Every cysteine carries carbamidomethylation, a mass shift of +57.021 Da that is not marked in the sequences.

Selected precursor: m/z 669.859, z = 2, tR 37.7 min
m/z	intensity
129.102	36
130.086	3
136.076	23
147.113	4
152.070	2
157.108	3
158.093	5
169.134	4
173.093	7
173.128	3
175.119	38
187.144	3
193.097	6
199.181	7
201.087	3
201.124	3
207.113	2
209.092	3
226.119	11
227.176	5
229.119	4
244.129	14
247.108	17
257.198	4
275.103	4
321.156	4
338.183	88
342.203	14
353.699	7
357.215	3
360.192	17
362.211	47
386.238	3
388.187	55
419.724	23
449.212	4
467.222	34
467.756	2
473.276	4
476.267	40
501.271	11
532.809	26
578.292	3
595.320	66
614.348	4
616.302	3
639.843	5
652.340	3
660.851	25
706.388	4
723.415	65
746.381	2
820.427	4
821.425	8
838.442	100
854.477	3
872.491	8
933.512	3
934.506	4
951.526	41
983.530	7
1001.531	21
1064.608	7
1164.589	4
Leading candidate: (pyro)-QYLLDKKEYR, 99%
Mods: cyclisation to pyroglutamate on the N-terminus
Formula: C62H95N15O18
Monoisotopic mass: 1337.6980 Da
Matched intensity: 88%
Protein match: Gamma-crystallin S (CRYGS, P22914)
Precursor neutral mass: 1337.703 Da
Order not fixed by the main ion series: Q1-Y2
Fragment matches: 175.119 -> y(1) | 338.183 -> y(2) | 467.222 -> y(3) | 595.320 -> y(4) | 723.415 -> y(5) | 362.211 -> y(5)++ | 838.442 -> y(6) | 419.724 -> y(6)++ | 951.526 -> y(7) | 476.267 -> y(7)++ | 1064.608 -> y(8) | 532.809 -> y(8)++ | 275.103 -> b(2) | 388.187 -> b(3) | 501.271 -> b(4) | 616.302 -> b(5) | 872.491 -> b(7) | 1001.531 -> b(8) | 1164.589 -> b(9) | 157.108 -> y(1)-H2O | 158.093 -> y(1)-NH3 | 321.156 -> y(2)-NH3 | 449.212 -> y(3)-H2O | 578.292 -> y(4)-NH3 | 706.388 -> y(5)-NH3 | 353.699 -> y(5)-NH3++ | 820.427 -> y(6)-H2O | 933.512 -> y(7)-H2O | 934.506 -> y(7)-NH3 | 467.756 -> y(7)-NH3++ | 854.477 -> b(7)-H2O | 247.108 -> a(2) | 360.192 -> a(3) | 473.276 -> a(4) | 660.851 -> precursor-H2O++ | 199.181 -> int LL-CO | 201.124 -> int LD-CO | 227.176 -> int LL | 229.119 -> int LD | 244.129 -> int DK | 257.198 -> int KK | 342.203 -> int LLD | 357.215 -> int LDK | 386.238 -> int KKE | 136.076 -> Y immonium

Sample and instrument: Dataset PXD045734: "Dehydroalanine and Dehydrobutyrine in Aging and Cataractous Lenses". The sample was sourced from Homo sapiens. Protease used: trypsin. Run on Q Exactive, fragmented with HCD.